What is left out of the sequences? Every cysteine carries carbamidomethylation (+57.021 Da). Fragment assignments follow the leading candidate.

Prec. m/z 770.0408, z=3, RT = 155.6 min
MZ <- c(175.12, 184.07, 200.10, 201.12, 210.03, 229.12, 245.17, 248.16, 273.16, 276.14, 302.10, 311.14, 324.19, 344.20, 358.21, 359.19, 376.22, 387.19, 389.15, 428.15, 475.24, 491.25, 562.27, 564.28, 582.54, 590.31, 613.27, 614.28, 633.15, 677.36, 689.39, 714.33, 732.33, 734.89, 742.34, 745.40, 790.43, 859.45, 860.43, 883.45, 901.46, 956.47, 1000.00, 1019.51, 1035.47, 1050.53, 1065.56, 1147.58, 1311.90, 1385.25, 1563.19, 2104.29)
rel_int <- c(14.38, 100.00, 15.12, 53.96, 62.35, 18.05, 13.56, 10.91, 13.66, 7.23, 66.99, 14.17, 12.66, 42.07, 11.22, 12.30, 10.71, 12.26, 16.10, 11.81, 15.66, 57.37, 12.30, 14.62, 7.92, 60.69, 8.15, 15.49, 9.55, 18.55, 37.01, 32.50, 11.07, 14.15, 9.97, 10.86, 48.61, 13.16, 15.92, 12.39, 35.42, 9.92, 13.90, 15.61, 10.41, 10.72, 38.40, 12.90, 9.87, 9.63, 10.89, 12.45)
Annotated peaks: y2 +TK (248.16) | y3 +Q (376.22) | y4 +D (491.25) | y5 +V (590.31) | y6 +V (689.39) | y7 +T (790.43) | y9 +FQ (1065.56) | y15 2+ (883.45) | b3 +ADD (302.10) | b6 +LQA (614.28) | b7 +Q (742.34) | y3-H2O (358.21) | y3-NH3 (359.19) | y8-NH3 (901.46)
Peptide call: ADDLQAQMEQLFQTVVDQTK (99%)
Monoisotopic mass: 2307.1053 Da
Backbone bonds with an ion: 11 of 19
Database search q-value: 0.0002
Protein: Type-4 ice-structuring protein LS-12 (AFP4, B5XDA4)
Residues: 120-139
Order not shown by the fragments: A1-D3, L4-Q5, M8-L11, F12-Q13, T19-K20

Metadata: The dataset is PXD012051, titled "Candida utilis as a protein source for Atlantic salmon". The sample was taken from Salmo salar. Conditions of this sample: material: blood plasma. The digesting enzyme was trypsin. Spectrometer: Q Exactive.